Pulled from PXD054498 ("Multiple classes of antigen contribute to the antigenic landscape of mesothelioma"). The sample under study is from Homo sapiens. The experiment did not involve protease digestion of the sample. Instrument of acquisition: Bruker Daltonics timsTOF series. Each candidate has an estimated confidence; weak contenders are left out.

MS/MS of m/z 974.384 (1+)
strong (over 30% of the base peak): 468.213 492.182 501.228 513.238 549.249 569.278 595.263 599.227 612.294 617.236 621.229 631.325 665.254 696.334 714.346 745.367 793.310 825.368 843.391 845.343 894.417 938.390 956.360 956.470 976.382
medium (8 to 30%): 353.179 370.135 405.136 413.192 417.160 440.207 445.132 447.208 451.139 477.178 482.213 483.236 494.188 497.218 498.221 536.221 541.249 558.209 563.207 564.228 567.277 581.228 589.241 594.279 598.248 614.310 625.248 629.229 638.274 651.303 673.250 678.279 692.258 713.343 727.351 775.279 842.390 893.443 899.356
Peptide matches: {"AETDFGGDY": 0.90}
Molecular formula: C42H55N9O18
Calculated monoisotopic mass: 973.3665 Da
Explained intensity: 15%
Backbone bonds with an ion: 6 of 8
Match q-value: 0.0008
Source protein: Mediator of RNA polymerase II transcription subunit 25 (MED25, Q71SY5)
Species: Homo sapiens
Residues the ladder does not order: A1-T3
Ion assignments:
417.16,b4
558.21,y5
564.23,b5
621.23,b6
673.25,y6
678.28,b7
775.28,b8-H2O
793.31,b8
956.36,precursor-H2O
Likely interfering peptide: VENPTATEI (1+), giving b4 440.21, b6 612.29, y6 631.33, b7 713.34, y7 745.37, b8 842.39